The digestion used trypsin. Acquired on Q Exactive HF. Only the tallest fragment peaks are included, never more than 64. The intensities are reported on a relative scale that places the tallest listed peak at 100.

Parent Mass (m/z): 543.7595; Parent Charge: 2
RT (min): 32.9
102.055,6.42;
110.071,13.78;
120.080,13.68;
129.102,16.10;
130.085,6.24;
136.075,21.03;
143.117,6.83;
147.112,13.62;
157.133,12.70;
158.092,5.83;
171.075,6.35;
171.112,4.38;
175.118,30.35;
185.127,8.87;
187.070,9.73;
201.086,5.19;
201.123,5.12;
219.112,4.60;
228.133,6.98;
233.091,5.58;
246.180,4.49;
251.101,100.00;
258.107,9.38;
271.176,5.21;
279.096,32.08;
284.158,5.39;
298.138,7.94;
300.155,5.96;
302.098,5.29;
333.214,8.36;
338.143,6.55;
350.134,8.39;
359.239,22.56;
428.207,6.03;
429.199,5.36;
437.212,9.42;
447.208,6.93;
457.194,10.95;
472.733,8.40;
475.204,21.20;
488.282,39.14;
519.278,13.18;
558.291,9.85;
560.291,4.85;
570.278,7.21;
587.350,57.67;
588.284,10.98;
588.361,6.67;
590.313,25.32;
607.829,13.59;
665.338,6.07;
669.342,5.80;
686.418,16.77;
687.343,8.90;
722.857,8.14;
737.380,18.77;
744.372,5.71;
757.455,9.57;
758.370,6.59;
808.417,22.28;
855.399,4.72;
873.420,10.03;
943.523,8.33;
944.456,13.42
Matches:
1. DYAFAGESVK, 99%
Modifications: none
Formula: C49H71N11O17
Monoisotopic mass: 1085.5029 Da
Intensity explained: 39%
Bond coverage: 7 of 9
Observed mass: 1085.504 Da
Peaks accounted for:
ion	m/z
a2	251.10
b2	279.10
y6	590.31
y8	808.42
imm Y	136.08
y7	737.38
y1-H2O	129.10
imm F	120.08
y1	147.11
y5	519.28
internal AGE	258.11
b3	350.13
y3	333.21
imm E	102.06
y1-NH3	130.09
y2	246.18